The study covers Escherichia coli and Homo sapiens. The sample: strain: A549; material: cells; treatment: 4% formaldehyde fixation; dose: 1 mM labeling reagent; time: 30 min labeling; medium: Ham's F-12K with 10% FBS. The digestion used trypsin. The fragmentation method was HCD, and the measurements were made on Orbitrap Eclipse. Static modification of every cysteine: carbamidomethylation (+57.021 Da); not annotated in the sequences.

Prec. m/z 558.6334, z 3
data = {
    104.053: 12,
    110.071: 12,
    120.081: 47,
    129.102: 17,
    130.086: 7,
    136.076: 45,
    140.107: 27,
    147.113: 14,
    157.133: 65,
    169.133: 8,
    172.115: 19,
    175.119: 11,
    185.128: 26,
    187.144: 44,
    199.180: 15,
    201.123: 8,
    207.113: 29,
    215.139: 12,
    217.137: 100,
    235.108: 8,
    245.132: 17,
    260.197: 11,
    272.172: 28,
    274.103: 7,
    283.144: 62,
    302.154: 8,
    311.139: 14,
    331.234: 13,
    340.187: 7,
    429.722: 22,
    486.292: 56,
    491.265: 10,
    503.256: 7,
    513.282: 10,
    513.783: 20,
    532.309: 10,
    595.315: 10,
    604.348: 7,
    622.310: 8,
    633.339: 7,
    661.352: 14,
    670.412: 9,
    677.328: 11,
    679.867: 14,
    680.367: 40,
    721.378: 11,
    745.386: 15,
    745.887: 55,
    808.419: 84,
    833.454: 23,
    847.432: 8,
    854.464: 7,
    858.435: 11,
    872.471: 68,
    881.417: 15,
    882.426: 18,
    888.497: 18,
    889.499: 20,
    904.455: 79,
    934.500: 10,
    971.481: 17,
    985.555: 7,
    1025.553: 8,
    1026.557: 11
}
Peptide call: ALMGLYHGQVLCK(prop)K (likely, 75%)
Observed mass: 1672.878 Da
Peak assignments: 104.053 (M immonium), 110.071 (H immonium), 129.102 (y1-H2O+), 130.086 (y1-NH3+), 136.076 (Y immonium), 147.113 (y1+), 157.133 (a2+), 185.128 (b2+), 302.154 (int(LMG)), 331.234 (y2+), 491.265 (y3+), 513.282 (y8++), 604.348 (y4+), 679.867 (y11++), 745.386 (y12++), 888.497 (y7+), 889.499 (y7+ iso1), 971.481 (b9+), 1025.553 (y8+)